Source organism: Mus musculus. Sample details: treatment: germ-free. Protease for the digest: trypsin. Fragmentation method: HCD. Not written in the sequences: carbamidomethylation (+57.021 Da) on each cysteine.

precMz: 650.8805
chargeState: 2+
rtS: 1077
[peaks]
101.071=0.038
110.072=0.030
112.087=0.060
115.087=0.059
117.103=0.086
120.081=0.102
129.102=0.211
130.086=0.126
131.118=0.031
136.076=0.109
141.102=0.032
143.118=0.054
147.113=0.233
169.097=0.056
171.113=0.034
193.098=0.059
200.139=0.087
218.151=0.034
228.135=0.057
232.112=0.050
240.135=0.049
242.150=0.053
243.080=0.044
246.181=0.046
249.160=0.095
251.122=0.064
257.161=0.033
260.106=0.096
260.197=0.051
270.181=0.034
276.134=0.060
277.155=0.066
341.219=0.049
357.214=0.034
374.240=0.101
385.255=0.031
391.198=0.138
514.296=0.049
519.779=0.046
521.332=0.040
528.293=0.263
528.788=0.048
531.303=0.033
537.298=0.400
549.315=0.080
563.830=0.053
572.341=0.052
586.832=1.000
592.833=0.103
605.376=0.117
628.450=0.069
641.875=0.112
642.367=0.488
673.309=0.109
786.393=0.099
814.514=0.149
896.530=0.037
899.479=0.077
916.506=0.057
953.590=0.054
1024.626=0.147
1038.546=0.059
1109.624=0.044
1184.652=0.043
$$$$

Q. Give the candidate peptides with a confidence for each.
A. VCARGEIIRVK
Assignment confidence: high
Other candidates: nothing close

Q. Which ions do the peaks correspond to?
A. 112.087 is Imm-R-NH3; 129.102 is y1-H2O; 130.086 is y1-NH3; 147.113 is y1; 232.112 is a2; 246.181 is y2; 260.106 is b2; 385.255 is y3-NH3; 519.779 is b9-NH3^2+; 521.332 is y9^2+; 528.293 is b9^2+; 592.833 is y10-NH3^2+; 628.450 is y5; 641.875 is parent-H2O^2+; 642.367 is parent-NH3^2+; 673.309 is b6; 786.393 is b7; 814.514 is y7; 899.479 is b8; 953.590 is y8-NH3; 1024.626 is y9-NH3; 1038.546 is b9-NH3; 1184.652 is y10-NH3

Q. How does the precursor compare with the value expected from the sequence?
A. Theoretical m/z = 650.8795, thus error = +1.5 ppm.

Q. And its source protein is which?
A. Inorganic pyrophosphatase (Ppa1, Q9D819), residues 129 to 139.